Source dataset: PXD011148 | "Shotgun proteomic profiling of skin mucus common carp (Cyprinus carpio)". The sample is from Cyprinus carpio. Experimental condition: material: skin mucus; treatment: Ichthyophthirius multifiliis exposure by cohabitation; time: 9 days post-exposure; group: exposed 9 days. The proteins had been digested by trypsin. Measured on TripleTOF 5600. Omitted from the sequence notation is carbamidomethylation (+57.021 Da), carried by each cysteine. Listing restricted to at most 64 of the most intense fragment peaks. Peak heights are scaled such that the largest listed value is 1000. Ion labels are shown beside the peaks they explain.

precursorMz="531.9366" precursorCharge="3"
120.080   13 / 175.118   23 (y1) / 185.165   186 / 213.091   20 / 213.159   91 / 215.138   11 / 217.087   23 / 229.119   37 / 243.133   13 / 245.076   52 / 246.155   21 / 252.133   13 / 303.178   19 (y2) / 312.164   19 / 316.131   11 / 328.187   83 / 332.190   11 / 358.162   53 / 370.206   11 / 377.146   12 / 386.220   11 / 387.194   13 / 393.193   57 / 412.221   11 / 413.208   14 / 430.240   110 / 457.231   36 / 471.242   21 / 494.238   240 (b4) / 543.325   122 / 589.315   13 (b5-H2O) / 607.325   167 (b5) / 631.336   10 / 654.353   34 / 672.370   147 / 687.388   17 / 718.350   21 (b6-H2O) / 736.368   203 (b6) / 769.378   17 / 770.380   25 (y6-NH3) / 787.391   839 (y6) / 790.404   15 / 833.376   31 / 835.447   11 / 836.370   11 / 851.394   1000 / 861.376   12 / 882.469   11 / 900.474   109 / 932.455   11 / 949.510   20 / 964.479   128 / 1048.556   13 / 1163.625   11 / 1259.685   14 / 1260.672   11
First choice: HQEVLEANLQEQR, 0.99
PTMs: none | Calculated monoisotopic mass: 1592.7907 Da | Precursor error: -1.7 ppm | Backbone bonds with an ion: 6 of 12 | Measured neutral mass: 1592.788 Da | Order not fixed by the main ion series: H1-V4, N8-E11